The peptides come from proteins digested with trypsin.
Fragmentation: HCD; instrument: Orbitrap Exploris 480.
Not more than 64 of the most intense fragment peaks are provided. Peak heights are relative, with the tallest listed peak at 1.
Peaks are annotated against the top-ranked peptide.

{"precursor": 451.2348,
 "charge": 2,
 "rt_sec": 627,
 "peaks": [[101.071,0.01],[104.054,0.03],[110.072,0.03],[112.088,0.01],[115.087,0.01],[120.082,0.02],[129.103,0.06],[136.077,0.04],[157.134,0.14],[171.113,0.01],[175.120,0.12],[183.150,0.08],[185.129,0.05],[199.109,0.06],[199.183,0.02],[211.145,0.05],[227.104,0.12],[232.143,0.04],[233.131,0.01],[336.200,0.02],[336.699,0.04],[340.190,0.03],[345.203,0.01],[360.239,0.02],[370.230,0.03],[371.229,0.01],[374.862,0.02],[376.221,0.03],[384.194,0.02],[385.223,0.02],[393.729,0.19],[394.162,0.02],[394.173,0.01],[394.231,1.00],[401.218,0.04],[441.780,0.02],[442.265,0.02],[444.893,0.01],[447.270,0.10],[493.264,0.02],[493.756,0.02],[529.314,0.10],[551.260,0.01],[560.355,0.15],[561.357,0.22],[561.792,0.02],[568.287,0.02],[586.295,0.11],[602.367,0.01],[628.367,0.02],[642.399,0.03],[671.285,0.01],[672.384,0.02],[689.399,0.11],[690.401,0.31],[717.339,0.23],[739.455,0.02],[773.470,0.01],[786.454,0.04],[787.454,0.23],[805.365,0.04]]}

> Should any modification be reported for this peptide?
No modifications to list.

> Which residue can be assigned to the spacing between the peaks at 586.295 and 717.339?
It works out to 131.044, which fits methionine (M) (residue mass 131.040).

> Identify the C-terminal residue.
R, that is, arginine.

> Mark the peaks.
  101.071 imm. Q
  104.054 imm. M
  112.088 imm. R-NH3
  157.134 a2
  175.120 y1
  185.129 b2
  384.194 y3-NH3
  401.218 y3
  568.287 y5-H2O
  586.295 y5
  717.339 y6

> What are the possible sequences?
AIMGQPER (confidence 95%)
Likely also present: LPELSGKR, 2+, precursor 450.27. Ions: b2 211.145, b3 340.190, y3 360.239, y4 447.270, y5 560.355, y6 689.399, y7 786.454